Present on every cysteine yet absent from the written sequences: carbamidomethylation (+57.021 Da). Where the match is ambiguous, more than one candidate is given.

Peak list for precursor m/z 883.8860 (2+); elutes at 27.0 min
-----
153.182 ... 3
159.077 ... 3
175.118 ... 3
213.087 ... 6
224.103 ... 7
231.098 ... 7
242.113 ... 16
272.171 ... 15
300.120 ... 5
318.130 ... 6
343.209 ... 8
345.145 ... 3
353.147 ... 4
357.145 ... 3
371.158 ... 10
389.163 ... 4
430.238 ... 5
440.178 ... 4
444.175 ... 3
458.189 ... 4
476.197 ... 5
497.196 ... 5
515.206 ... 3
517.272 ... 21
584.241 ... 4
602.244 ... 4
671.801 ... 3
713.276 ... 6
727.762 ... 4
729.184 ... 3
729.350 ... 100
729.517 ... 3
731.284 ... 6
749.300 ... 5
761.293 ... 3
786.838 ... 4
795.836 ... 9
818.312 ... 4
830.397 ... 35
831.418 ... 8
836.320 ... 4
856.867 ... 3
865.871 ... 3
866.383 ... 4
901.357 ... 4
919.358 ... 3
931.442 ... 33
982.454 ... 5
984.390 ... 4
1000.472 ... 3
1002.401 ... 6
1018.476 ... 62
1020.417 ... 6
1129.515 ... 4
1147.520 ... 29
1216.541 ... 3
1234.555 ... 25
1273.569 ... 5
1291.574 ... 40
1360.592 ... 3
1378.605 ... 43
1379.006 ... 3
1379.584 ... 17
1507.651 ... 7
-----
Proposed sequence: ASTESGSESTTPDSSAPR
Estimated probability: 0.99
Lower-ranked matches: n/a
Theoretical neutral mass: 1765.7602 Da
Protein match: 28S ribosomal protein S28, mitochondrial isoform X2 (Mrps28, A0A8C2MIG0)
Residues: 29-46
Protein's organism: Cricetulus griseus
Measured neutral mass: 1765.757 Da
Peptide ends: one end was not made by the enzyme
Fragment assignments:
- y(7)+, 729.350
- y(10)+, 1018.476
- y(14)+, 1378.605
- y(13)+, 1291.574
- y(8)+, 830.397
- y(9)+, 931.442
- y(11)+, 1147.520
- y(12)+, 1234.555
- y(5)+, 517.272
- b(3)-H2O+, 242.113
- y(2)+, 272.171
- b(4)-H2O+, 371.158
- y(3)+, 343.209
- y(15)+, 1507.651
- int TE, 231.098
- int PD, 213.087
- b(8)-H2O+, 731.284
- b(11)-H2O+, 1020.417
- int STE, 318.130
- y(13)-H2O+, 1273.569
- int PDS, 300.120
- b(8)+, 749.300
- b(5)+, 476.197
- y(4)+, 430.238
- b(9)-H2O+, 818.312
- y(11)-H2O+, 1129.515
- b(9)+, 836.320
- b(7)-H2O+, 602.244
- b(4)+, 389.163
- b(5)-H2O+, 458.189
- y(1)+, 175.118
- y(14)-H2O+, 1360.592
- b(6)-H2O+, 515.206
- b(10)-H2O+, 919.358
- b(2)+, 159.077
- y(10)-H2O+, 1000.472
- y(12)-H2O+, 1216.541

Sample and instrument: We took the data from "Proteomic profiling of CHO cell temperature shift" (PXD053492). Source organism: Cricetulus griseus. Recorded for this sample: strain: CHO-K1 (monoclonal antibody producing); material: cells; medium: SFM-II; treatment: temperature shift to 31 °C. Digestion: trypsin. Measured on Orbitrap Eclipse (HCD).